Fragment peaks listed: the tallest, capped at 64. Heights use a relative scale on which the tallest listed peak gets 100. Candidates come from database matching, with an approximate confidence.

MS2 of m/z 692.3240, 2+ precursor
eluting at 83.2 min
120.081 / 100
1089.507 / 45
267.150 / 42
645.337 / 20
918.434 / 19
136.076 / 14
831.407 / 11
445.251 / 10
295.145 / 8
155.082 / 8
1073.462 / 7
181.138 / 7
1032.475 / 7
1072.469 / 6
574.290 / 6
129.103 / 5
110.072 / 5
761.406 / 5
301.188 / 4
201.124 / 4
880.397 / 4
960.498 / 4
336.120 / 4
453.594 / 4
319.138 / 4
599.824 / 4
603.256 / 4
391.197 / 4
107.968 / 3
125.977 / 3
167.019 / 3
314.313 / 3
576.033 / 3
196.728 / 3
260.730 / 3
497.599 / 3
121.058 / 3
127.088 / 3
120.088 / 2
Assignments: 120.08 is immonium F; 136.08 is immonium Y; 181.14 is y1; 267.15 is a2; 295.15 is b2; 319.14 is internal FGN; 445.25 is y3; 574.29 is y4; 645.34 is y5; 831.41 is y6; 918.43 is y7; 1032.48 is y8; 1072.47 is y9-NH3; 1089.51 is y9
Proposed peptide: FFGNSWAETYR(+6.02), confident
Modified residues: a heavy SILAC label on R11 | Elemental formula: C59[13C]6H84N16O18 | Mass error: -1.2 ppm | Explained intensity: 75% | Species: Homo sapiens | Residues the ladder does not order: T9-Y10

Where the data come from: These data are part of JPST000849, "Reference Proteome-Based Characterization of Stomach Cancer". The sample under study is from Homo sapiens. Conditions of this sample: strain: SNU-1; material: cells; health: stomach cancer; fraction: fraction 7. Digestion enzyme: trypsin. Instrument = Q Exactive; fragmentation = HCD.